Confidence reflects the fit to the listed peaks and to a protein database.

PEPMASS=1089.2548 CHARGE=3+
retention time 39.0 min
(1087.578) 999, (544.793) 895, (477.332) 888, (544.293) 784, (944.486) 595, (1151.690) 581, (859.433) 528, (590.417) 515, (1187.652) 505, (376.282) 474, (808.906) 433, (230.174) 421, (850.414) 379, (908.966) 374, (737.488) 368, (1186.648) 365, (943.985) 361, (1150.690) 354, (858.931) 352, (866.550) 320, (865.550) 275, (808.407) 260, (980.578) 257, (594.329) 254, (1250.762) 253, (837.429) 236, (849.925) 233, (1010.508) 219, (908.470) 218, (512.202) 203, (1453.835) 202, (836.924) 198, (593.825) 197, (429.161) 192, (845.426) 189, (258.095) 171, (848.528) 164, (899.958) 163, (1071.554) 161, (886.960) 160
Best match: (+229.16)-RQETVEDVPC(+57.02)GNTVAMVGLDQFITK(+229.16)
Confidence: 90%
Alternative assignments: none
Modified residues: a TMT 6/10/11-plex tag on the N-terminus, carbamidomethylation on C10 and a TMT 6/10/11-plex tag on K25 | Calculated mass: 3264.6888 Da | Precursor error: +16.4 ppm | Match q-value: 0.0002 | From protein: Elongation factor 2 (LOS1, Q9ASR1) | Position in protein: 439-463
Peak annotations: 376.282 [y1], 477.332 [y2], 590.417 [y3], 737.488 [y4], 865.550 [y5], 980.578 [y6], 1150.690 [y8], 1087.578 [b7], 544.293 [b7²⁺], 1186.648 [b8], 593.825 [b8²⁺], 848.528 [y5-NH3], 429.161 [int. PC(+57.02)GN], 230.174 [whole tag], 544.793 [b7²⁺ isotope], 594.329 [b8²⁺ isotope], 1187.652 [b8 isotope]

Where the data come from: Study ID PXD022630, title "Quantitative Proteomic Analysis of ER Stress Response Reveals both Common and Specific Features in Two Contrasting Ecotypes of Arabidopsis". The material is from Arabidopsis thaliana. Whole 9-day-old seedlings treated 12 h with 5 µg/mL tunicamycin or untreated; urea lysis, TCA precipitation, trypsin digestion, TMT labelling, high-pH reverse-phase fractionation, nanoLC-MS/MS on Q Exactive Plus. Experimental condition: material: whole seedlings. enzyme=trypsin. These are HCD spectra.